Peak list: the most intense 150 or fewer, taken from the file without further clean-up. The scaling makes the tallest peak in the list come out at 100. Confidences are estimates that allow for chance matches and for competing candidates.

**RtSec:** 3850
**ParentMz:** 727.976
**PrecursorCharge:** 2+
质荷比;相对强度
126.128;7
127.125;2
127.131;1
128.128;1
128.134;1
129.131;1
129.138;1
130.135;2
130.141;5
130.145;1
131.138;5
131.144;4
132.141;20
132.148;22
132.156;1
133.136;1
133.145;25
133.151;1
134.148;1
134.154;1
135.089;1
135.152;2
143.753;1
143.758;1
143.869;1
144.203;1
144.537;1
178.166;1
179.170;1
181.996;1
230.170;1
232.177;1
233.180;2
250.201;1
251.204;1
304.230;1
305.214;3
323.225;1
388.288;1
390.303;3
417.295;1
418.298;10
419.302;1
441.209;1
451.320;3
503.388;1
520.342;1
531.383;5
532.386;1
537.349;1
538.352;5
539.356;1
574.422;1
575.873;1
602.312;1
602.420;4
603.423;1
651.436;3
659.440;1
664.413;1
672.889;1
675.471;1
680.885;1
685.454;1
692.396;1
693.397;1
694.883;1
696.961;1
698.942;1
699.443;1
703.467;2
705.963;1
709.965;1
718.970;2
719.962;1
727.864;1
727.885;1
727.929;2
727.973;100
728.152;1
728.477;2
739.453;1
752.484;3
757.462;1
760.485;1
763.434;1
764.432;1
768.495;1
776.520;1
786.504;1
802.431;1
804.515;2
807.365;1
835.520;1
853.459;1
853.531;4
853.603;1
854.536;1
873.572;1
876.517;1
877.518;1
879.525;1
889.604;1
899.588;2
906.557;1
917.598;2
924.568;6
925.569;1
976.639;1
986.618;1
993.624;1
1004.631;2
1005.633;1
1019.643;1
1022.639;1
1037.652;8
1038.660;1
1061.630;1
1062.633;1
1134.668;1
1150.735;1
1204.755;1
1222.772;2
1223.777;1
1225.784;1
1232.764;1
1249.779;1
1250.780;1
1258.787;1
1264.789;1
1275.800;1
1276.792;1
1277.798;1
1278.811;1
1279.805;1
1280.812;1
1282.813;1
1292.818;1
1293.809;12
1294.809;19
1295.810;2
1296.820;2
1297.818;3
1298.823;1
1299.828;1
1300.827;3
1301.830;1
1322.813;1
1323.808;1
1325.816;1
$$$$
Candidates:
- [TMTpro]-IIATTLSK[TMTpro] - 99%
Bond coverage: 7 of 7
Measured neutral mass: 1453.937 Da
Assigned peaks:
reporter ion 126.128
reporter ion 127.125
reporter ion 127.131
reporter ion 128.128
reporter ion 128.134
reporter ion 129.131
reporter ion 129.138
reporter ion 130.135
reporter ion 130.141
reporter ion 130.145
reporter ion 131.138
reporter ion 131.144
reporter ion 132.141
reporter ion 132.148
reporter ion 133.136
reporter ion 133.145
reporter ion 133.151
reporter ion 134.148
reporter ion 134.154
reporter ion 135.152
intact tag 305.214
a1+ 390.303
b1+ 418.298
b1+ 13C 419.302
y1+ 451.320
a2+ 503.388
y2-H2O+ 520.342
b2+ 531.383
b2+ 13C 532.386
y2+ 538.352
y2+ 13C 539.356
a3+ 574.422
b3+ 602.420
b3+ 13C 603.423
y3+ 651.436
a4+ 675.471
b4-H2O+ 685.454
b4+ 703.467
p-H2O++ 718.970
p++ 727.973
p++ 13C 728.477
y4+ 752.484
a5+ 776.520
b5-H2O+ 786.504
b5+ 804.515
y5-H2O+ 835.520
y5+ 853.531
y5+ 13C 854.536
a6+ 889.604
b6-H2O+ 899.588
y6-H2O+ 906.557
b6+ 917.598
y6+ 924.568
y6+ 13C 925.569
a7+ 976.639
b7-H2O+ 986.618
b7+ 1004.631
b7+ 13C 1005.633
y7-H2O+ 1019.643
y7+ 1037.652
y7+ 13C 1038.660

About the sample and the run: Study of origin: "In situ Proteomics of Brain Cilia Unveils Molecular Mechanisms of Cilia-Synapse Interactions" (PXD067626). Origin (species): Mus musculus. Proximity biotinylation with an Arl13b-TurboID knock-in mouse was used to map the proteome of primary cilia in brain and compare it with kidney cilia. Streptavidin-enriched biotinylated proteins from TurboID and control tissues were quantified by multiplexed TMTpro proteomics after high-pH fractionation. Cleavage enzyme: trypsin. Fragmented using HCD.